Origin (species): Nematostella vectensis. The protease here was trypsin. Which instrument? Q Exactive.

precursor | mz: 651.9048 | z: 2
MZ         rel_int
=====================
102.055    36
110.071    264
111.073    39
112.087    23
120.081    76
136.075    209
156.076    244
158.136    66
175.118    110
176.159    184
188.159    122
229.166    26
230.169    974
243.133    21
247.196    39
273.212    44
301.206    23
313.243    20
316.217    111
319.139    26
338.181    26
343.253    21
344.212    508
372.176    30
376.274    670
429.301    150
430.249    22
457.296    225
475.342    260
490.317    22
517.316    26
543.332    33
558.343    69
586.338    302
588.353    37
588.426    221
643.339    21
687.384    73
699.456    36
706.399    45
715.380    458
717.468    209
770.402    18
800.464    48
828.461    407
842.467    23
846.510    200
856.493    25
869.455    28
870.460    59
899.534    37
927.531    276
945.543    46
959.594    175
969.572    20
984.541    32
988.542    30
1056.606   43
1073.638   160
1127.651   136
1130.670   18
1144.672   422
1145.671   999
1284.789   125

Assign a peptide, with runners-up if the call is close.
1. [TMT6plex]-NLEELVK[TMT6plex] - almost certain

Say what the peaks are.
ion	m/z
imm(E)	102.06
intact tag	230.17
internal-LE	243.13
a1	316.22
b1	344.21
internal-LEE	372.18
y1	376.27
a2	429.30
b2	457.30
y2	475.34
a3	558.34
b3	586.34
y3	588.43
a4	687.38
y4-H2O	699.46
b4	715.38
y4	717.47
a5	800.46
b5	828.46
y5	846.51
a6	899.53
b6	927.53
y6	959.59

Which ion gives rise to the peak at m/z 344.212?
That peak, m/z 344.212, is b1: the first residue (N), charge 1+.

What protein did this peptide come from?
Uncharacterized protein (NEMVEDRAFT_v1g208030, A7S7K5), residues 533 to 539.